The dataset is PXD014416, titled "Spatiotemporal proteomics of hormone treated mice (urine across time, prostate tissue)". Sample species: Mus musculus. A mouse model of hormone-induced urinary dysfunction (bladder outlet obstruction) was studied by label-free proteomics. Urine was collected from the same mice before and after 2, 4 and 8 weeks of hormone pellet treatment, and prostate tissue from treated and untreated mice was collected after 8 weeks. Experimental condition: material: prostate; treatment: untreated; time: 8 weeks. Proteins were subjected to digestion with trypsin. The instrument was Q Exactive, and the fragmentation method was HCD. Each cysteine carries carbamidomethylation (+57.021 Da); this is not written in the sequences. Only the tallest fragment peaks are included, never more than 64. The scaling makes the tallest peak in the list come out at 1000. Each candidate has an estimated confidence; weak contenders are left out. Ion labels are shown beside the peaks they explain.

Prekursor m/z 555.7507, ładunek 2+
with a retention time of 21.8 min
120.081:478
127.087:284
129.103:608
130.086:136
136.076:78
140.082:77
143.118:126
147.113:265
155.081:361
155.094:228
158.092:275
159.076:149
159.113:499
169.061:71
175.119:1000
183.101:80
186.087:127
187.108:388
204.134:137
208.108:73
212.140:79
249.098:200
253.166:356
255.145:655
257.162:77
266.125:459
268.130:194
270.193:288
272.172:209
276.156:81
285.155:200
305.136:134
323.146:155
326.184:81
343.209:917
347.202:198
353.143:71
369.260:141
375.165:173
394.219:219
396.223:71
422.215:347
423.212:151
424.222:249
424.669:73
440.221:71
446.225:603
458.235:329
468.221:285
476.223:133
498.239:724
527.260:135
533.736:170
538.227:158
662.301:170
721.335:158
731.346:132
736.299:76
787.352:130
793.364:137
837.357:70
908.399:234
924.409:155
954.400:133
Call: no peptide assigned
Measured neutral mass: 1109.487 Da